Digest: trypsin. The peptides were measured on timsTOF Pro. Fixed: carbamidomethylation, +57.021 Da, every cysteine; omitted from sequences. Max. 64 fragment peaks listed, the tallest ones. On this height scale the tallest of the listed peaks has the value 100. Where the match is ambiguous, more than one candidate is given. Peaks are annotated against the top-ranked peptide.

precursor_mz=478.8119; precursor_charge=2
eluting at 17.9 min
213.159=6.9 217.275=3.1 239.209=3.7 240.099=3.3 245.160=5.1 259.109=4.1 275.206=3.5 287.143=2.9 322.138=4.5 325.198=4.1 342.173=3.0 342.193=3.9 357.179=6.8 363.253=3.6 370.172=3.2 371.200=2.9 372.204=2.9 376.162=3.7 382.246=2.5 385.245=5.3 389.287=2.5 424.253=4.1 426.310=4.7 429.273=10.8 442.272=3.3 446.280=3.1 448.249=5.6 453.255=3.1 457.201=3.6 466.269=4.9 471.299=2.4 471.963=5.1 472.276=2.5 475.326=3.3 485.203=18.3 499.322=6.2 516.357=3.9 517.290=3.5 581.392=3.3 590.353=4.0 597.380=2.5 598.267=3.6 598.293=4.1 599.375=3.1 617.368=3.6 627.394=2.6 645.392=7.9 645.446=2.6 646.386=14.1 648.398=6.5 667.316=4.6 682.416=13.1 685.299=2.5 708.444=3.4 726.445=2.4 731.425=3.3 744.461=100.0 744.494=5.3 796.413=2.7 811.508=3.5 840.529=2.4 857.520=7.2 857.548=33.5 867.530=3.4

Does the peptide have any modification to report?
No modifications to list.

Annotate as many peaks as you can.
275.206 = y2 +KK; 516.357 = y4 +QI; 645.392 = y5 +E; 744.461 = y6 +V; 857.548 = y7 +I; 429.273 = y7^2+; 213.159 = b2 +VI; 682.416 = b6; 499.322 = y4-NH3; 627.394 = y5-H2O; 726.445 = y6-H2O; 840.529 = y7-NH3; 357.179 = int VEQ

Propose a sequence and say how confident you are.
VIVEQIKK (secure, 99%)

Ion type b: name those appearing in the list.
b2 and b6.

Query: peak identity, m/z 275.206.
What appears at m/z 275.206 is y2, namely the last 2 residues (KK), charge 1+.